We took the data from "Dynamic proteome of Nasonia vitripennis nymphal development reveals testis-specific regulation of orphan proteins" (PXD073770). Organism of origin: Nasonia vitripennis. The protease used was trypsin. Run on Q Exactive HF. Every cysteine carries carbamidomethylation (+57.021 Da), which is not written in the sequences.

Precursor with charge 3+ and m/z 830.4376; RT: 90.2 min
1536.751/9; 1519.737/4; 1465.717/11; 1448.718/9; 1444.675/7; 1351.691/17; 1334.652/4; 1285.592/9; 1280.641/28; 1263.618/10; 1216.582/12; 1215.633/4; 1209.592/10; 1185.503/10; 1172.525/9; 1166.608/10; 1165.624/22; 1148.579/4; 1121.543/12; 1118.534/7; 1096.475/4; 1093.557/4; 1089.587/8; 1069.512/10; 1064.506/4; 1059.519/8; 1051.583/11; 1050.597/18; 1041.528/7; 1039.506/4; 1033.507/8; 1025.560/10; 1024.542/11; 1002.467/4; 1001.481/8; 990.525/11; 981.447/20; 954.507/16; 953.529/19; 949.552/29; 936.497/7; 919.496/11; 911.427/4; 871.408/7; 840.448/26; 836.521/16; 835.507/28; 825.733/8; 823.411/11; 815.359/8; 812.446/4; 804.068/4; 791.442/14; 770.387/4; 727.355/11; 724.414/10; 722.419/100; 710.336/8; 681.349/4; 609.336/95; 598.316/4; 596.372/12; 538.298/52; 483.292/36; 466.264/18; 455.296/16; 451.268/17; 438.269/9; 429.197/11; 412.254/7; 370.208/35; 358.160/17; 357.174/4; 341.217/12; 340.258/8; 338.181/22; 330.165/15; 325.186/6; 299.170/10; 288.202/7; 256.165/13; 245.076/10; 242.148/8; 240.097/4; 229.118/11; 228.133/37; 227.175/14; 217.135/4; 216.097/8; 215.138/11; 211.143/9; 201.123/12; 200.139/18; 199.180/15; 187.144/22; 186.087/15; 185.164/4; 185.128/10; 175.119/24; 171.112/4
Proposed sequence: AAINIIDEIANADDTNLLASIYR (confidence 0.99)
Modified residues: none
Calculated mass: 2488.2809 Da
Share of listed intensity explained: 66%
Bonds covered: 19 of 22
Source protein: BRCA1-associated ATM activator 1 (A0A7M7M7U6)
Order taken from the database: A1-I3, D7-E8
Ion assignments:
y1: 175.119
y2: 338.181
y3: 451.268
y4: 538.298
y5: 609.336
y6: 722.419
y7: 835.507
y8: 949.552
y9: 1050.597
y10: 1165.624
y11: 1280.641
y12: 1351.691
y13: 1465.717
y14: 1536.751
b3: 256.165
b4: 370.208
b5: 483.292
b6: 596.372
b8: 840.448
b9: 953.529
y10-17: 1148.579
y11-17: 1263.618
y12-17: 1334.652
y13-17: 1448.718
y14-17: 1519.737
b5-17: 466.264
b8-17: 823.411
b9-17: 936.497
a5: 455.296
a8: 812.446
internal AI: 185.128
internal AN: 186.087
internal II-28: 199.180
internal IN-28: 200.139
internal SI: 201.123
internal TN: 216.097
internal II: 227.175
internal IN: 228.133
internal ID: 229.118
internal DE: 245.076
internal AIN: 299.170
internal INI: 341.217
internal IDE: 358.160
internal AINI: 412.254
internal DEIA: 429.197